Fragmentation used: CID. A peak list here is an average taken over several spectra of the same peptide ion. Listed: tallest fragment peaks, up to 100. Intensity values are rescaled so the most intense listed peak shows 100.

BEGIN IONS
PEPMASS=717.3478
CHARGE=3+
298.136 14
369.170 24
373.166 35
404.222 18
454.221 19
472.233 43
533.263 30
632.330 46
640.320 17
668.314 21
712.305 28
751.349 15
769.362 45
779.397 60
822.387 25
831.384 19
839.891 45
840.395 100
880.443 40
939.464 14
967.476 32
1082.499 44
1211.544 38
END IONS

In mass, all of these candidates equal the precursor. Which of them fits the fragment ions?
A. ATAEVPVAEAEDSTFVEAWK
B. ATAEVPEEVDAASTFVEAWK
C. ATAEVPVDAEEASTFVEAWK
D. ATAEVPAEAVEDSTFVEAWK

Which one? D, ATAEVPAEAVEDSTFVEAWK.

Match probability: 0.99
Fragment annotation:
b9	840.395
y6	779.397
y5	632.330
b8	769.362
y15(2+)	839.891
y9	1082.499
b5	472.233
y7	880.443
y10	1211.544
b4	373.166
y8	967.476
y4	533.263
b9-18	822.387
int. PAEA	369.170
b5-18	454.221
y3	404.222
b7	640.320
b8-18	751.349
b10	939.464
int. PAE	298.136